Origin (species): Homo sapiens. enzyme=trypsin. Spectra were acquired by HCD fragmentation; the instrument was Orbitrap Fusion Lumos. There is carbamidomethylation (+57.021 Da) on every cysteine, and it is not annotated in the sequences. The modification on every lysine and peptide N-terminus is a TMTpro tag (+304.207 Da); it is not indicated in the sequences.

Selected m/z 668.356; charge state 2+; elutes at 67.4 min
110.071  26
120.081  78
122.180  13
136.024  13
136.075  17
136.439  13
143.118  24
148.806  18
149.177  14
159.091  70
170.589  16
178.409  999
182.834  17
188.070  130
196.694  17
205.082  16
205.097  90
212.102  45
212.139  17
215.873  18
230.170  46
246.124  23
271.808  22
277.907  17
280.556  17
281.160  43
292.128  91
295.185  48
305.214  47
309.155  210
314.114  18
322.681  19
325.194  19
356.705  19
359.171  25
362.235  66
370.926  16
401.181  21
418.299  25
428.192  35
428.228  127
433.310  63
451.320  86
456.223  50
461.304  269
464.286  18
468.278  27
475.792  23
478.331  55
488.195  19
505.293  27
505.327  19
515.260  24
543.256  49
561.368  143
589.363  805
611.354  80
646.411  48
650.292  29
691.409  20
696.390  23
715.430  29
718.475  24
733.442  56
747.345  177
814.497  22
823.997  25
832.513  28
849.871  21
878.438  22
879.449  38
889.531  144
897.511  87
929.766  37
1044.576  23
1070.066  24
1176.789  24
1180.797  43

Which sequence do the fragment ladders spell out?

The precursor appears at m/z 668.356 with charge 2+; its neutral mass is 1334.697 Da.

y series read C-terminus first; origin at water plus a proton (19.018):
y1 205.097: +186.079 = W
y2 292.128: +87.031 = S
y 650.292: +358.164 = unidentified residues
y 747.345: +97.053 = P
MH+ - last y ion: 588.36 = possibly Q + R, after taking off the terminal +304.21

The b ladder begins at 1.007 (a proton) and is read from the N-terminus:
b1 362.235: +361.228 = G with the terminal +304.21
b2 461.304: +99.069 = V
b3 589.363: +128.059 = Q
b 897.511: +308.148 = unidentified residues
b 1044.576: +147.065 = F
MH+ - H2O - last b ion: 273.12 = possibly C(+57.02) + L/I, or S + W

Given the precursor mass, the b ion at 897.511 and the y ion at 650.292 break bonds that are 211.09 apart: possibly N + P

Putting the steps together: GVQP[211.09 Da]FSW. This is not a full sequence.

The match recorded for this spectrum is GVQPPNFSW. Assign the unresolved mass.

PN accounts for the 211.09 gap (calc. 211.096).
Whole peptide: calculated 1334.694 Da, measured 1334.697.

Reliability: confident
Assignments:
120.081  imm. F
159.091  imm. W
205.097  y1
292.128  y2
305.214  tag ion
309.155  internal-PPN
359.171  internal-PNF
362.235  b1
433.310  a2
456.223  internal-PPNF
461.304  b2
543.256  internal-PPNFS
561.368  a3
589.363  b3
650.292  y5
747.345  y6
897.511  b6
1044.576  b7